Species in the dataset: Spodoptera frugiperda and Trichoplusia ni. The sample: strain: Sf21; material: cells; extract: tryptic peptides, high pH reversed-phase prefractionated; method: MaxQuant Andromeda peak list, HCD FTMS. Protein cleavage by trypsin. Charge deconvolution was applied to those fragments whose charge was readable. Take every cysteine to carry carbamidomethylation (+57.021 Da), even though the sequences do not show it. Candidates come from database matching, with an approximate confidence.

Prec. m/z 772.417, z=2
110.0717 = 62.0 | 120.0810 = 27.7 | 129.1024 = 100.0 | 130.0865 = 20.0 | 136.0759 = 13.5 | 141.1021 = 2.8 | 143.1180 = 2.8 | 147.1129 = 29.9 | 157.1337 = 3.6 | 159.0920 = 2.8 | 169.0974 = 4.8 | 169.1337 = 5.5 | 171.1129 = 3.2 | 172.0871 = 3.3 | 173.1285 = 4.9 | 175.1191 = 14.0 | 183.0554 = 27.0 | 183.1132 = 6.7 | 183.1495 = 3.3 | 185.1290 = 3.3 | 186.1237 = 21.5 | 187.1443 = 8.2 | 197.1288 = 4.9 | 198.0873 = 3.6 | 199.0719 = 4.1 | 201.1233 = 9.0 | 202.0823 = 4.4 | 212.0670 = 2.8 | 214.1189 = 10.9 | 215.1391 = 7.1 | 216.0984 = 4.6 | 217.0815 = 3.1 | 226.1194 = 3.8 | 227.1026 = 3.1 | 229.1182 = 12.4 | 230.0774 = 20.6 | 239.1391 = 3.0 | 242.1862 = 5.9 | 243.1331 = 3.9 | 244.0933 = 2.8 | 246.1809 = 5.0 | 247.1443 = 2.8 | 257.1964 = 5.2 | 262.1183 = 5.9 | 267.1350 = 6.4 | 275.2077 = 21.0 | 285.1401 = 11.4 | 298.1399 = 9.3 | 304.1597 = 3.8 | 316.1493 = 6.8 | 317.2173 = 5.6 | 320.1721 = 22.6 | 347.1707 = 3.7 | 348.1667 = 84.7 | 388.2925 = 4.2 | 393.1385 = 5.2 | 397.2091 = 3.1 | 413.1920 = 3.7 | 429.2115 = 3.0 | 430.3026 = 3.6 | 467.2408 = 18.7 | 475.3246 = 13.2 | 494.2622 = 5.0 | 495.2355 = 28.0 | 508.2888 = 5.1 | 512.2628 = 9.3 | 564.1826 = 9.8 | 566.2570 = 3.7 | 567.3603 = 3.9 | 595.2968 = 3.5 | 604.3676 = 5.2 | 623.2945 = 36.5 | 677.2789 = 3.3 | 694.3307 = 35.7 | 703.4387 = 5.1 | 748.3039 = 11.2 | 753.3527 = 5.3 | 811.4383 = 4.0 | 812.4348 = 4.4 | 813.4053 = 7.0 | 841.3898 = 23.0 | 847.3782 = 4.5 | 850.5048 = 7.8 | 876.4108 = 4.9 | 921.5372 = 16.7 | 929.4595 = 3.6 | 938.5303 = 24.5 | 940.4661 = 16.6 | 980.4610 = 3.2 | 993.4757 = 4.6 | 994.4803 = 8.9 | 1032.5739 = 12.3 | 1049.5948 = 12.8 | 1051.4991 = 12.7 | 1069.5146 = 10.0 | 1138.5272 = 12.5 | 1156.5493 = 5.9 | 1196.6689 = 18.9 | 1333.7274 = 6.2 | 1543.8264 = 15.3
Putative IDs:
- (pyro)-QVHFQAFVESLKK (confidence 0.99)
Theoretical neutral mass: 1542.8195 Da
Share of listed intensity explained: 66%
Bond coverage: 11 of 12
Order not fixed by the main ion series: Q1-V2
Identified fragments:
110.0717,imm H
120.0810,imm F
129.1024,y1-H2O
130.0865,y1-NH3
147.1129,y1
173.1285,int(SL-CO)
183.1132,a2
199.0719,int(ES-H2O)
201.1233,int(SL)
217.0815,int(ES)
229.1182,int(VE)
242.1862,int(LK)
247.1443,int(FV)
257.1964,y2-H2O
275.2077,y2
298.1399,int(VES-H2O)
316.1493,int(VES)
320.1721,a3
347.1707,int(FQA)
348.1667,b3
388.2925,y3
413.1920,int(HFQ)
467.2408,a4
475.3246,y4
495.2355,b4
512.2628,int(VHFQ)
595.2968,a5
604.3676,y5
623.2945,b5
694.3307,b6
703.4387,y6
850.5048,y7
921.5372,y8
940.4661,b8
1032.5739,y9-NH3
1049.5948,y9
1051.4991,b9-H2O
1069.5146,b9
1138.5272,b10-H2O
1156.5493,b10
1196.6689,y10
1333.7274,y11
1543.8264,p